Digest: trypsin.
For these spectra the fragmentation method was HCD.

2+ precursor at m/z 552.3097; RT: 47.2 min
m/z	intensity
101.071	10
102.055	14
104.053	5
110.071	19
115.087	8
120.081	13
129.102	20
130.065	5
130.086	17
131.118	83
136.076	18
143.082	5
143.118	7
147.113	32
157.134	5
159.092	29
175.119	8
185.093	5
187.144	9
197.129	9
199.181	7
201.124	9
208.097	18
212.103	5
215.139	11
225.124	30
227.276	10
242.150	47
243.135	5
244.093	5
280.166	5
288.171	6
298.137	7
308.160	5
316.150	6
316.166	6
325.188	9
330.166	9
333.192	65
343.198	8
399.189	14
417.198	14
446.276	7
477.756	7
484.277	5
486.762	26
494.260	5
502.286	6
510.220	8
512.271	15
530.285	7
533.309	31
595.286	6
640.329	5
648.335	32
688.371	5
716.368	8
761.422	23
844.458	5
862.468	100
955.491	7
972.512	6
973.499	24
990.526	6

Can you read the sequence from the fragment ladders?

The precursor has m/z 552.3097 and charge 2+, which gives a neutral mass of 1102.605 Da.

y series, C-terminal end first, starting from the mass of water plus a proton (19.018):
y1 147.113: +128.095 = K
y2 333.192: +186.079 = W
y3 446.276: +113.084 = L/I
y4 533.309: +87.033 = S
y5 648.335: +115.026 = D
y6 761.422: +113.087 = L/I
y7 862.468: +101.046 = T
y8 990.526: +128.058 = Q
Difference between MH+ and the last y ion: 113.09 = L/I

b ladder, starting at 1.007 for a proton, read from the N-terminus:
b2 242.150: +241.143 = maybe L/I + Q; order not shown
b3 343.198: +101.048 = T

The peptide that matches is LQTLDSLWK, with a calculated mass of 1102.602 Da. The steps do not tell L from I, so the letters chosen there are not shown by the ladders.

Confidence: secure, 99%
Assigned peaks: 101.071 = imm(Q), 129.102 = y_1-H2O, 130.086 = y_1-NH3, 147.113 = y_1, 159.092 = imm(W), 187.144 = internal TL-CO, 197.129 = internal TL-H2O, 201.124 = internal SL, 215.139 = internal TL, 225.124 = b_2-NH3, 242.150 = b_2, 316.150 = internal LDS, 316.166 = y_2-NH3, 325.188 = b_3-H2O, 330.166 = internal TLD, 333.192 = y_2, 343.198 = b_3, 417.198 = internal TLDS, 446.276 = y_3, 486.762 = y_8-H2O^2, 533.309 = y_4, 640.329 = b_6-H2O, 648.335 = y_5, 761.422 = y_6, 844.458 = y_7-H2O, 862.468 = y_7, 972.512 = y_8-H2O, 973.499 = y_8-NH3, 990.526 = y_8